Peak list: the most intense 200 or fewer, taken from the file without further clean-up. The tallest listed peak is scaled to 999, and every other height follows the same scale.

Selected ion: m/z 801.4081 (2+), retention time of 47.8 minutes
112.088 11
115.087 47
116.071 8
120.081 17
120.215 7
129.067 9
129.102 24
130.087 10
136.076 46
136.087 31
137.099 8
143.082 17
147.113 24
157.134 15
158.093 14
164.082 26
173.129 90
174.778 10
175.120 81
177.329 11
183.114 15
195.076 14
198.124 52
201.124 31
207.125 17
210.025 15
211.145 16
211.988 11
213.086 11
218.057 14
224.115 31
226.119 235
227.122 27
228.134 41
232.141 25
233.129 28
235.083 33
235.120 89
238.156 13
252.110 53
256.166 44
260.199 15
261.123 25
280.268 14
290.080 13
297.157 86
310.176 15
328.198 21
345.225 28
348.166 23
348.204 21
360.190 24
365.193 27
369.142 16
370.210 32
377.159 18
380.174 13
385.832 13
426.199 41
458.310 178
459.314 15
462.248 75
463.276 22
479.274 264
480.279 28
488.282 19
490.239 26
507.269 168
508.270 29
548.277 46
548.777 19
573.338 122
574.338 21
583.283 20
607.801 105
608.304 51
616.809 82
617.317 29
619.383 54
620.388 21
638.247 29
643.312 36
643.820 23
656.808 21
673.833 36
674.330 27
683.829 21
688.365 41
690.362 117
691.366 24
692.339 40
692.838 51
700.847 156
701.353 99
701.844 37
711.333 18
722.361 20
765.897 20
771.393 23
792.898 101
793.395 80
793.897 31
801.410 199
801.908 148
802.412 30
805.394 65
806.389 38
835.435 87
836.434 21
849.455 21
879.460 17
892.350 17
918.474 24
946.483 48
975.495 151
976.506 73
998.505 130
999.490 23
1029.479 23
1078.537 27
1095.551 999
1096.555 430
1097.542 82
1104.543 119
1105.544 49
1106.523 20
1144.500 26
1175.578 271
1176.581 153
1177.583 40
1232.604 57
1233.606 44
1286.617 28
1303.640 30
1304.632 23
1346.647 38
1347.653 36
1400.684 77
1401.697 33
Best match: AALNHPYFDDILGR - 99%
Formula: C73H108N20O21
Calculated monoisotopic mass: 1600.7998 Da
Mass error: +1.2 ppm
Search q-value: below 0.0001
Annotated peaks: 175.120 -> y1; 232.141 -> y2; 345.225 -> y3; 458.310 -> y4; 573.338 -> y5; 688.365 -> y6; 835.435 -> y7; 998.505 -> y8; 1095.551 -> y9; 548.277 -> y9++; 1232.604 -> y10; 616.809 -> y10++; 1346.647 -> y11; 673.833 -> y11++; 765.897 -> y13++; 143.082 -> b2; 256.166 -> b3; 370.210 -> b4; 507.269 -> b5; 1029.479 -> b9; 1144.500 -> b10; 158.093 -> y1-NH3; 328.198 -> y3-NH3; 607.801 -> y10-H2O++; 238.156 -> b3-H2O; 490.239 -> b5-NH3; 115.087 -> a2; 479.274 -> a5; 792.898 -> precursor-NH3++; 801.410 -> precursor++; 207.125 -> int. HP-CO; 224.115 -> int. NH-CO; 228.134 -> int. LN; 233.129 -> int. PY-CO; 235.120 -> int. HP; 252.110 -> int. NH; 261.123 -> int. PY; 365.193 -> int. LNH; 462.248 -> int. LNHP; 638.247 -> int. PYFDD; 112.088 -> imm(R-NH3); 120.081 -> imm(F); 136.076 -> imm(Y); 459.314 -> y4 13C; 480.279 -> a5 13C; 508.270 -> b5 13C; 548.777 -> y9++ 13C; 574.338 -> y5 13C; 608.304 -> y10-H2O++ 13C; 674.330 -> y11++ 13C; 793.395 -> precursor-NH3++ 13C; 793.897 -> precursor-NH3++ 13C2; 801.908 -> precursor++ 13C; 802.412 -> precursor++ 13C2; 836.434 -> y7 13C; 1096.555 -> y9 13C; 1233.606 -> y10 13C; 1347.653 -> y11 13C
Likely co-fragmented peptide: TVPQAEGLDAMLAER [z=2] - 201.124 -> b2; 488.282 -> y4; 690.362 -> y6; 805.394 -> y7; 918.474 -> y8; 975.495 -> y9; 1104.543 -> y10; 1175.578 -> y11; 1303.640 -> y12; 1400.684 -> y13

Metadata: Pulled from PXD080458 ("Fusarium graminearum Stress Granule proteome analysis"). Species: Fusarium graminearum. Recorded for this sample: extract: stress granule-enriched fraction. Enzyme used for proteolysis: trypsin. Recorded on Q Exactive.